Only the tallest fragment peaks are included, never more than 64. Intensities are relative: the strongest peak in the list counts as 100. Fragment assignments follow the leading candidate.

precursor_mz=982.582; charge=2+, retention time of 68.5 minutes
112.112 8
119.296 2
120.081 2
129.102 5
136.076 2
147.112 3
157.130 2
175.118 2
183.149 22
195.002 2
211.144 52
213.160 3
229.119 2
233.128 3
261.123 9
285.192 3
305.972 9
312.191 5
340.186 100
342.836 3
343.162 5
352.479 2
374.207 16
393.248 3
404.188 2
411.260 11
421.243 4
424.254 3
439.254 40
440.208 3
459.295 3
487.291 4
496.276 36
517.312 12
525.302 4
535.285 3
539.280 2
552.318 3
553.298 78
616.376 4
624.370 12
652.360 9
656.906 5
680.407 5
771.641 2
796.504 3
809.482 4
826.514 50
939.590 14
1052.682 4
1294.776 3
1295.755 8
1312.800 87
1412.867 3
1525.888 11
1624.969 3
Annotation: y1 +K 147.112, y4 +NQK 517.312, y5 +V 616.376, y7 +PL 826.514, y8 +L 939.590, y9 +L 1052.682, y11 +PY 1312.800, y11^2 656.906, y14 +GGV 1525.888, y15 +V 1624.969, b2 +(+26)-IA 211.144, b3 +E 340.186, b4 +V 439.254, b5 +G 496.276, b6 +G 553.298, b7 +V 652.360, y1-H2O 129.102, y7-NH3 809.482, y11-NH3 1295.755, b4-H2O 421.243, b6-H2O 535.285, a1 112.112, a2 183.149, a3 312.191, a4 411.260, a6 525.302, a7 624.370, int. LV 213.160, int. EV 229.119, int. PY-CO 233.128, int. PY 261.123, int. EVGG 343.162, int. PYL 374.207, int. PLVN 424.254, int. PYLL 487.291, int. PLVNQK 680.407, Y immonium 136.076
Candidate sequences:
1. (+26)-IAEVGGVPYLLPLVNQKK: probable, 90%
Modifications: an acetaldehyde adduct on the N-terminus
Theoretical neutral mass: 1963.1506 Da
Intensity explained: 92%
Protein's organism: Homo sapiens
Neutral mass: 1963.149 Da
Stretches of unproven order: I1-A2, P8-Y9, P12-L13, N15-K17

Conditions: Sample origin: Homo sapiens. Digestion of the proteins employed trypsin. Analysis was carried out on Q Exactive HF.